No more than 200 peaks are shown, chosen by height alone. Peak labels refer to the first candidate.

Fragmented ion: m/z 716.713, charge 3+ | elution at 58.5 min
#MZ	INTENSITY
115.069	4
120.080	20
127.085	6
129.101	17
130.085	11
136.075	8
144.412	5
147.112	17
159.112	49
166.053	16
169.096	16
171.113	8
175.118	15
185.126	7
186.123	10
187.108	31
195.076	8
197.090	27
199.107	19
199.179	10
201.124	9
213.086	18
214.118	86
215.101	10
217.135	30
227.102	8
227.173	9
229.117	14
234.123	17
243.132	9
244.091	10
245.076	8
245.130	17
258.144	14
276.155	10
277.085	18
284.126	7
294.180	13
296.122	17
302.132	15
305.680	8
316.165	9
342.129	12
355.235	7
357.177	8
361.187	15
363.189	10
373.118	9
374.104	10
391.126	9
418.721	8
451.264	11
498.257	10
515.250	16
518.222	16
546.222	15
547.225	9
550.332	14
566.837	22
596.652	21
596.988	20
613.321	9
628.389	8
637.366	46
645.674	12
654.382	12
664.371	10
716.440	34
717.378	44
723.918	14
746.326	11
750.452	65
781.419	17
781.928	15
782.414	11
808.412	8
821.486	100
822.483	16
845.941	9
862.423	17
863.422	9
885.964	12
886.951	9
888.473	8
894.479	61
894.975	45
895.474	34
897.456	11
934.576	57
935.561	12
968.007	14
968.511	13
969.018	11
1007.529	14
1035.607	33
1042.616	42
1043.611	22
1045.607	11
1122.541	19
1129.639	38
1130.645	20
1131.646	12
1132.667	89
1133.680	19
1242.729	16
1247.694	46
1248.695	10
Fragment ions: 147.112: y1 +K; 276.155: y2 +E; 1042.616: y9; 1129.639: y10 +S; 1242.729: y11 +L; 723.918: y13^2 +GF; 781.419: y14^2 +N[+0.9840]; 845.941: y15^2 +E; 894.479: y16^2 +P; 596.652: y16^3; 968.007: y17^2 +F; 645.674: y17^3; 214.118: b2 +VN; 361.187: b3 +F; 129.101: y1-H2O; 130.085: y1-NH3; 258.144: y2-H2O; 885.964: y16-NH3^2; 197.090: b2-NH3; 186.123: a2; 342.129: int PEN[+0.9840]; 546.222: int PEN[+0.9840]GF; 654.382: int PDKLSL; 120.080: imm F; 547.225: int PEN[+0.9840]GF iso1; 596.988: y16^3 iso1; 894.975: y16^2 iso1; 895.474: y16^2 iso2; 968.511: y17^2 iso1; 969.018: y17^2 iso2; 1043.611: y9 iso1; 1130.645: y10 iso1; 1131.646: y10 iso2
Ranked matches:
1. VNFPEN[+0.9840]GFLSPDKLSLLEK - 98%
Mods: deamidation on N6; Elemental formula: C99H154N22O31; Theoretical neutral mass: 2147.1150 Da; Intensity explained: 35%; Backbone bonds with an ion: 10 of 18; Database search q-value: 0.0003; Species: Mus musculus; Neutral mass: 2147.117 Da; Order taken from the database: V1-N2, G7-F8, P11-L17

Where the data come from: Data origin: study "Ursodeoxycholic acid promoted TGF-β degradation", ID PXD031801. The sample was prepared from Mus musculus. The digestion used trypsin. Fragmentation was carried out by HCD, with Orbitrap Fusion Lumos as the instrument.